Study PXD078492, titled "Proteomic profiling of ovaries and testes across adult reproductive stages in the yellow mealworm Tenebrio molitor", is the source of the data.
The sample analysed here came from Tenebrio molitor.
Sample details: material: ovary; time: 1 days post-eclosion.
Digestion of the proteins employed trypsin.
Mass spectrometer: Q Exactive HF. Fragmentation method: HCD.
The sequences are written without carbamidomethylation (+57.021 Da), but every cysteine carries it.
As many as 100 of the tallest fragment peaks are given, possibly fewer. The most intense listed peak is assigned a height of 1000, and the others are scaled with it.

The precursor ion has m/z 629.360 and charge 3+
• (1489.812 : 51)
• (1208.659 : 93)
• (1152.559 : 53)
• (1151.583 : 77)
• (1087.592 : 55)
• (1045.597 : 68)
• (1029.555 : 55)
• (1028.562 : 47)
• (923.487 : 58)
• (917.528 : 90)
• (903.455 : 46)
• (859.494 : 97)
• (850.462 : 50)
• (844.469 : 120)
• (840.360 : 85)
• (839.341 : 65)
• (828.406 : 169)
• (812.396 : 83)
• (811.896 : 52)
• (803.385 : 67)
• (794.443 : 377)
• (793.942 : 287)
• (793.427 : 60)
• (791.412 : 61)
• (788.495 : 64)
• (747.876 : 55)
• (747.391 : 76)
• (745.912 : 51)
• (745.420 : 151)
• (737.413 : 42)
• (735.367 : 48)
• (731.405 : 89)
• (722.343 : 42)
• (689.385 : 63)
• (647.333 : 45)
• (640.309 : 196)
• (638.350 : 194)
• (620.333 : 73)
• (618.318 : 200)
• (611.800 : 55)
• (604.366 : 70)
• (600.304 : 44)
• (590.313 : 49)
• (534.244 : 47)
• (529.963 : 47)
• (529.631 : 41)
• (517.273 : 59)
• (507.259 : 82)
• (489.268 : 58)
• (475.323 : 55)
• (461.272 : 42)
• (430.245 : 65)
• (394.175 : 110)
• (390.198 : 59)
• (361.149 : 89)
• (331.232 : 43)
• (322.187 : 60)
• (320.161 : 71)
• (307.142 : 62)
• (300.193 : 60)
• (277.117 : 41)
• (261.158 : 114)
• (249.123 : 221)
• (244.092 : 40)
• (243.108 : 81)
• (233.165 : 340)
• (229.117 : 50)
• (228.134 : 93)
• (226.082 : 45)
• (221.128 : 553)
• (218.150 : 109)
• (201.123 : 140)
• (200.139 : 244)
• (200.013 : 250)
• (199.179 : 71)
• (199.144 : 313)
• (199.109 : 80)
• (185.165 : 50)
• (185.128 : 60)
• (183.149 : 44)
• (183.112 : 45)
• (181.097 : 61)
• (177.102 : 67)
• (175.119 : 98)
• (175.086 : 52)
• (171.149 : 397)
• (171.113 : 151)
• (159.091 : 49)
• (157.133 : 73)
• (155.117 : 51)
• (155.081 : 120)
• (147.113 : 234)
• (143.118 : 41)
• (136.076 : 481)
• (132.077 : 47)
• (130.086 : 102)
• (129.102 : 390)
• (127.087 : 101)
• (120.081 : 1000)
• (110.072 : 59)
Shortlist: {"VVTPPLKDLEGVGSYIAK": "99%"}
Monoisotopic mass: 1885.0561 Da | Share of listed intensity explained: 35% | Cleavages seen: 11 of 17 | Neutral mass: 1885.058 Da | Residues the ladder does not order: P5-K7, D8-L9, G13-Y15
Ions assigned:
ion	m/z
y1-H2O	129.102
y1-NH3	130.086
imm. Y	136.076
y1	147.113
a2	171.149
b2	199.144
y2-H2O	200.139
y2-NH3	201.123
y2	218.150
b3	300.193
y3	331.232
y15(3+)	529.631
y15(3+) isotope	529.963
y6-H2O	620.333
y6	638.350
y7	737.413
y14(2+)	745.420
y15(2+)	793.942
y8	794.443
y16(2+)	844.469
y9	923.487
y11	1151.583
y14	1489.812